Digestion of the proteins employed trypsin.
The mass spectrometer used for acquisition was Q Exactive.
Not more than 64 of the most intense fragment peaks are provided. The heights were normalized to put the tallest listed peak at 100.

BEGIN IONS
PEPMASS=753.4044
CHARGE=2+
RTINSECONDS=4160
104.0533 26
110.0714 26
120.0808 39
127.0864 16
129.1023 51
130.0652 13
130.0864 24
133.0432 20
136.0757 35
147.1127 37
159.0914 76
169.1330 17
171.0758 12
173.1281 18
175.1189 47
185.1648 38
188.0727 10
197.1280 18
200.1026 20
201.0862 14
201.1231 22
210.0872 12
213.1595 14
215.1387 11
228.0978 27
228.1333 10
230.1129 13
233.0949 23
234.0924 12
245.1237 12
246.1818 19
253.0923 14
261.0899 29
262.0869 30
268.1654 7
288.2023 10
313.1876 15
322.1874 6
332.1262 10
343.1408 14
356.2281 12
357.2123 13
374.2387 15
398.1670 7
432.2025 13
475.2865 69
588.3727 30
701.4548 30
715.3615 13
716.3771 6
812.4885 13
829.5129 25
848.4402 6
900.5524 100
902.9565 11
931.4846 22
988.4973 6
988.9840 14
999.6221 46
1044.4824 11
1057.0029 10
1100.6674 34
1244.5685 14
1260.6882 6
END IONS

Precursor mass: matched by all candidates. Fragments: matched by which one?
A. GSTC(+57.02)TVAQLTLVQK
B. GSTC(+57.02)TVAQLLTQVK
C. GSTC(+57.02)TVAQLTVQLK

The answer is B. Matched b and y fragment ions: 9 for A, 11 for B and 8 for C.

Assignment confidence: secure
Fragment ions:
| m/z | ion |
|---|---|
| 129.1023 | y1-H2O |
| 130.0864 | y1-NH3 |
| 133.0432 | imm(C(cam)) |
| 147.1127 | y1 |
| 228.0978 | b3-H2O |
| 246.1818 | y2 |
| 313.1876 | int(AQL) |
| 356.2281 | y3-H2O |
| 357.2123 | y3-NH3 |
| 374.2387 | y3 |
| 475.2865 | y4 |
| 588.3727 | y5 |
| 701.4548 | y6 |
| 716.3771 | y13-NH3++ |
| 812.4885 | y7-NH3 |
| 829.5129 | y7 |
| 900.5524 | y8 |
| 999.6221 | y9 |
| 1100.6674 | y10 |
| 1260.6882 | y11 |